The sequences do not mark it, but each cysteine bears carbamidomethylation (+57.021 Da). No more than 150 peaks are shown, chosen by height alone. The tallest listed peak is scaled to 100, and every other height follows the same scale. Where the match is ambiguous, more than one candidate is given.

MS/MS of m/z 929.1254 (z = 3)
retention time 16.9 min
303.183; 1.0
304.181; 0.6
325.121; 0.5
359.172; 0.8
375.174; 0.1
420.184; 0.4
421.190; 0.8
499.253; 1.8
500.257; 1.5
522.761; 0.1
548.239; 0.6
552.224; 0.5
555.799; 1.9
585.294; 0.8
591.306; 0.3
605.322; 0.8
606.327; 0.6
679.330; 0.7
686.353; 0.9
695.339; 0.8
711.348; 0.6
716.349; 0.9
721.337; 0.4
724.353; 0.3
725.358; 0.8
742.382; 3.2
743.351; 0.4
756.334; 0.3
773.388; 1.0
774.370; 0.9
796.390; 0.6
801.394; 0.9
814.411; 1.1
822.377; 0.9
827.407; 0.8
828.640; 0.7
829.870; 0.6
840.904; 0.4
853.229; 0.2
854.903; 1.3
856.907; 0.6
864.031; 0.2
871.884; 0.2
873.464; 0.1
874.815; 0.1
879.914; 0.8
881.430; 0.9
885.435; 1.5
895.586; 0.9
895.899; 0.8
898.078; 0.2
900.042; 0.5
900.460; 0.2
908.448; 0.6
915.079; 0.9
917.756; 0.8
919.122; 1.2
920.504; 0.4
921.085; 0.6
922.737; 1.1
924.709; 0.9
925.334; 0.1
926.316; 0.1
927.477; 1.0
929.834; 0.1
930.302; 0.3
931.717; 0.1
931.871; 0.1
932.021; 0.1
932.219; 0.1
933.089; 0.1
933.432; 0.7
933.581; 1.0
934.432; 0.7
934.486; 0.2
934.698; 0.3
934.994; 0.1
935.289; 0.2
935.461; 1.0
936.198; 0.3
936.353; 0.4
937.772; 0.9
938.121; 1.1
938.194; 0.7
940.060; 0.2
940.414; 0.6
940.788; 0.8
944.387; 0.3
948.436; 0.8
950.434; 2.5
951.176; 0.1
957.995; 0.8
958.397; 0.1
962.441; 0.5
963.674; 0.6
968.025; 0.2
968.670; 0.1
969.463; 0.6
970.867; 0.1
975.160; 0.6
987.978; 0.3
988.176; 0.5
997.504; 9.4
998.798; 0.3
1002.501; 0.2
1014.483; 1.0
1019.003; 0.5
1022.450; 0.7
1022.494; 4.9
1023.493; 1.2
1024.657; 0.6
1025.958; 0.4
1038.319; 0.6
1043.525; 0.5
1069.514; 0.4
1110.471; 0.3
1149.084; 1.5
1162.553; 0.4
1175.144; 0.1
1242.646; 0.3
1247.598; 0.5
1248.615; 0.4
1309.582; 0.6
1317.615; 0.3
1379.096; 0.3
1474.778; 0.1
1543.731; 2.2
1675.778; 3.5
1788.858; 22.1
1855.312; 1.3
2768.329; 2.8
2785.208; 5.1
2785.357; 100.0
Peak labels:
742.382  y6
900.460  y8 +SA
997.504  y9 +P
499.253  y9++
555.799  y10++ +L
969.463  y17++
1247.598  y22++
605.322  b5
1675.778  b14
1788.858  b15 +L
1022.494  b18++ +PSA
725.358  y6-NH3
796.390  y7-NH3
829.870  b14-NH3++
2785.357  prec
359.172  internal NML
420.184  internal YNAA
606.327  b5 isotope
Suggested sequence: YKEALDKYNAAYNMLPSAPINDQR
Probability correct: 60%
Alternatives: none of these, 40%
Neutral mass: 2784.354 Da

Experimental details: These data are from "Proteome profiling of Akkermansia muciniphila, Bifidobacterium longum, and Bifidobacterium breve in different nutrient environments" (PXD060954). organism=Akkermansia muciniphila ATCC BAA-835. Experimental condition: strain: ATCC BAA-835; treatment: monoculture; medium: BHI base medium; material: cell pellet; time: 24 h. The sample was digested using trypsin. The instrument in this experiment was timsTOF Pro.